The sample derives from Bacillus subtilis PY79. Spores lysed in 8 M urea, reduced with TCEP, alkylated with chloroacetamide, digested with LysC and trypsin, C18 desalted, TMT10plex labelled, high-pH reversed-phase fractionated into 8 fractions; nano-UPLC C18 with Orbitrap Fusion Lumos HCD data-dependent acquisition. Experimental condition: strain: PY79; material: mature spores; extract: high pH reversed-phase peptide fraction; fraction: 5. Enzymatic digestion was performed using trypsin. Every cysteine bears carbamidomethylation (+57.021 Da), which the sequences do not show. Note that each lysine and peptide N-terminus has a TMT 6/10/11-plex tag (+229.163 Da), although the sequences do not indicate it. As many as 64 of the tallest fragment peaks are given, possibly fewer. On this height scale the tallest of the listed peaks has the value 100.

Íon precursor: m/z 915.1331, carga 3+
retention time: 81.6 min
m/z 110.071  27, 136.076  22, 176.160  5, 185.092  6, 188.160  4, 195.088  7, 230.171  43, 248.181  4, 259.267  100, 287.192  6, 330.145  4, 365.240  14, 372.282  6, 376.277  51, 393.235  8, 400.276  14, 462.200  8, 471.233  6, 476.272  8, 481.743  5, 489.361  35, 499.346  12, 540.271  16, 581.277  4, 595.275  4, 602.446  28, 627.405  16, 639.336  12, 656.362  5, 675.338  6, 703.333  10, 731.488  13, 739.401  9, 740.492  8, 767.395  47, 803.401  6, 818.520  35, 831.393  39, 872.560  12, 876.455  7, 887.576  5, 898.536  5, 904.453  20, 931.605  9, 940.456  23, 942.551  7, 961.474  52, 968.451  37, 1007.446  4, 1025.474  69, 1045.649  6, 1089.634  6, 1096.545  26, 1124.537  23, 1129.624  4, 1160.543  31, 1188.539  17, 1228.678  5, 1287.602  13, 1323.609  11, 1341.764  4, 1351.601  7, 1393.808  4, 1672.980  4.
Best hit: YM[Oxidation]YQHGYYPSYNLSELLK [very high, 99%]
Calculated monoisotopic mass: 2742.3769 Da
Cleavages seen: 15 of 17
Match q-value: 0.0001
Taxon: Bacillus subtilis
Residues whose order the peaks leave open: P9-Y11
Matched peaks: {"1025.474": "b6", "961.474": "b6-64", "376.277": "y1", "767.395": "b4-64", "230.171": "intact tag", "831.393": "b4", "968.451": "b5", "818.520": "y5", "489.361": "y2", "1160.543": "a7", "602.446": "y3", "110.071": "imm(H)", "940.456": "a5", "1124.537": "b7-64", "136.076": "imm(Y)", "904.453": "b5-64", "1188.539": "b7", "540.271": "b2", "365.240": "a1", "1287.602": "b8-64", "731.488": "y4", "639.336": "b3-64", "1323.609": "a8", "703.333": "b3", "931.605": "y6", "476.272": "b2-64", "462.200": "internal PSYN", "393.235": "b1", "195.088": "internal HG", "1351.601": "b8", "675.338": "a3", "803.401": "a4", "185.092": "internal PS", "1045.649": "y7"}